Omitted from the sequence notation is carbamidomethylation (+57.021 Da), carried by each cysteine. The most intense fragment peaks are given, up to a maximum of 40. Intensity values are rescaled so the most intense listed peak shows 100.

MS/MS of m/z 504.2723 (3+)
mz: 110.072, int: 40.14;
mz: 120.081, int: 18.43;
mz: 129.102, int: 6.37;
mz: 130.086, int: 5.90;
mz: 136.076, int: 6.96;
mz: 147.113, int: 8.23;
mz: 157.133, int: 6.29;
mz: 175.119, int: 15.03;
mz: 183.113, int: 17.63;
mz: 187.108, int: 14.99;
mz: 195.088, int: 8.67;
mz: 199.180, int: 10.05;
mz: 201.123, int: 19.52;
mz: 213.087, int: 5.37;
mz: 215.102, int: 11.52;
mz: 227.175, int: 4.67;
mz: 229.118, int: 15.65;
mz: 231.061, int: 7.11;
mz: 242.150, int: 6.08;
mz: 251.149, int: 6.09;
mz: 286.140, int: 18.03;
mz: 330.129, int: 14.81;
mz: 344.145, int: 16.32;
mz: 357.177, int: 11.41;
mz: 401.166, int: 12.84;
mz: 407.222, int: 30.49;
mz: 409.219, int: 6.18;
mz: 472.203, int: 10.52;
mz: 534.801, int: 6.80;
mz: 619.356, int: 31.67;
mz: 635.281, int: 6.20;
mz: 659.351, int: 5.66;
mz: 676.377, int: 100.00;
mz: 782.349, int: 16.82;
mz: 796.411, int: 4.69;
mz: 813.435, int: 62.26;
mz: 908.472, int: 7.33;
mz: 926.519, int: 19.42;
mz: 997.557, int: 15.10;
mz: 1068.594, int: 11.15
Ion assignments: 175.119 is y1 | 409.219 is y3 | 619.356 is y5 | 676.377 is y6 | 813.435 is y7 | 407.222 is y7 2+ | 926.519 is y8 | 997.557 is y9 | 1068.594 is y10 | 534.801 is y10 2+ | 229.118 is b2 | 344.145 is b3 | 659.351 is y6-NH3 | 796.411 is y7-NH3 | 201.123 is a2 | 187.108 is int DV-CO | 195.088 is int HG | 215.102 is int DV | 231.061 is int DD | 242.150 is int VAA | 251.149 is int LH | 286.140 is int DVA | 330.129 is int DDV | 357.177 is int DVAA | 401.166 is int DDVA | 110.072 is immonium H | 136.076 is immonium Y
Candidate: LDDVAALHGPIAYR (0.99)
Modifications: none | Elemental formula: C68H107N19O20 | Monoisotopic mass: 1509.7940 Da | Precursor error: +0.7 ppm | Matched intensity: 81% | Bonds covered: 10 of 13 | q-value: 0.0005 | Peptide ends: one end was not made by the enzyme | Order not fixed by the main ion series: L1-D2, P10-I11, A12-Y13

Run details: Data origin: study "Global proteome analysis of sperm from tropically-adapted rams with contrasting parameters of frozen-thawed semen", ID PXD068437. Source species: Ovis aries. Conditions of this sample: strain: hair sheep. The digest was prepared with trypsin. Data were collected on Q Exactive Plus.